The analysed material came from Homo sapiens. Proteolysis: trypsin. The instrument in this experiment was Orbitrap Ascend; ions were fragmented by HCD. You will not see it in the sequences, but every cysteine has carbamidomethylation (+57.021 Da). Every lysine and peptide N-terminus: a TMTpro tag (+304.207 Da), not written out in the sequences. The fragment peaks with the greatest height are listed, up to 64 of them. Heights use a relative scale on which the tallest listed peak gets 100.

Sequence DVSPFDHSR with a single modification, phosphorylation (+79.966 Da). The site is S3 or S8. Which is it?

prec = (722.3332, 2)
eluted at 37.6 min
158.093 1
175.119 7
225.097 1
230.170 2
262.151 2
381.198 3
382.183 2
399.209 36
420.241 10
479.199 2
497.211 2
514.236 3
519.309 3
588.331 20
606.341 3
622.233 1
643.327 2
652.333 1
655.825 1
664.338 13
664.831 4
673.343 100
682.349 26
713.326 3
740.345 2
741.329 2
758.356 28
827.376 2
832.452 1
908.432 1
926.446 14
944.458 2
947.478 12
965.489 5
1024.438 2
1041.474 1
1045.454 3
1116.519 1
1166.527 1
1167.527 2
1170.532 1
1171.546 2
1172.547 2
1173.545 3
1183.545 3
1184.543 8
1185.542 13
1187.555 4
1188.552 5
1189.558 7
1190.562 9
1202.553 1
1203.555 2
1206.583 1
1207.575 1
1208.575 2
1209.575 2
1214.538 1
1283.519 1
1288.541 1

Fits S3, not S8: y3 at 399.209, y6 at 758.356 and b6 at 1045.454. The site is S3: DVS[Phospho]PFDHSR.

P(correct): 99%
Interpreted peaks: y1 175.12, y2 262.15, y3 399.21, y4 514.24, y6 758.36, b1 420.24, b2 519.31, b6 1045.45, y1-NH3 158.09, y3-H2O 381.20, y3-NH3 382.18, y4-NH3 497.21, y6-H2O 740.35, y6-NH3 741.33, y7-H3PO4 827.38, y8-H3PO4 926.45, b3-H3PO4 588.33, b5-H3PO4 832.45, b6-H3PO4 947.48, precursor-H3PO4^2+ 673.34, precursor-H2O^2+ 713.33, int HS 225.10